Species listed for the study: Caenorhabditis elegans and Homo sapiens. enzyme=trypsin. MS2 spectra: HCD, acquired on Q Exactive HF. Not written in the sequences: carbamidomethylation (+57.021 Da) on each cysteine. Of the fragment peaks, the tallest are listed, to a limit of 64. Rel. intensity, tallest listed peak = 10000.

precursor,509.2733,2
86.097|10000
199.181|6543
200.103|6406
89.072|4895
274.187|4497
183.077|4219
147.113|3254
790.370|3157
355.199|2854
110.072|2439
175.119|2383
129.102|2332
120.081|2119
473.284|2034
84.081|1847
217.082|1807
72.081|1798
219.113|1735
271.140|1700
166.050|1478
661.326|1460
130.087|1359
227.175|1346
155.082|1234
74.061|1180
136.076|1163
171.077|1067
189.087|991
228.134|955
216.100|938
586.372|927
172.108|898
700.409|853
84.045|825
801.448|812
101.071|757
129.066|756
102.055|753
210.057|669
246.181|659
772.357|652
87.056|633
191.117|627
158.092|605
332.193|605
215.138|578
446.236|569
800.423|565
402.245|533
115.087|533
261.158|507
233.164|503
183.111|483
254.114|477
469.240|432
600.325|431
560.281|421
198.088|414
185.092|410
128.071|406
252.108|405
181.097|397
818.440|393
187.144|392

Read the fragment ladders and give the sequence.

The 2+ precursor ion, m/z 509.2733, has neutral mass 1016.532 Da.

y ladder from the C-terminus, baseline water + proton = 19.018:
y1 175.119: +156.101 = R
y2 274.187: +99.068 = V
y3 402.245: +128.058 = Q
y4 473.284: +71.039 = A
y5 586.372: +113.088 = L/I
y6 700.409: +114.037 = N
Gap from the last y ion to MH+: 317.13 = perhaps M + W (order unknown)

The steps fix [317.13 Da]NLAQVR, where a mass stands for residues that they leave open. L stands for leucine or isoleucine, which have the same mass.

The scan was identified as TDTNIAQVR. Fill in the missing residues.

317.13 Da is TDT, whose residues add up to 317.122.
Calculated mass 1016.525 Da; observed 1016.532 Da.

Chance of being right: 0.98
Explained peaks: imm. V 72.081, a1 74.061, imm. Q-NH3 84.045, imm. L/I 86.097, imm. N 87.056, imm. Q 101.071, y1-NH3 158.092, y1 175.119, a2 189.087, b2 217.082, y2 274.187, y3 402.245, y4 473.284, y5 586.372, y6 700.409
Another precursor seems to contribute: LIETNGDVR (2+, m/z 508.77): b2 227.175, y4 446.236, y5 560.281, y6 661.326, y7 790.370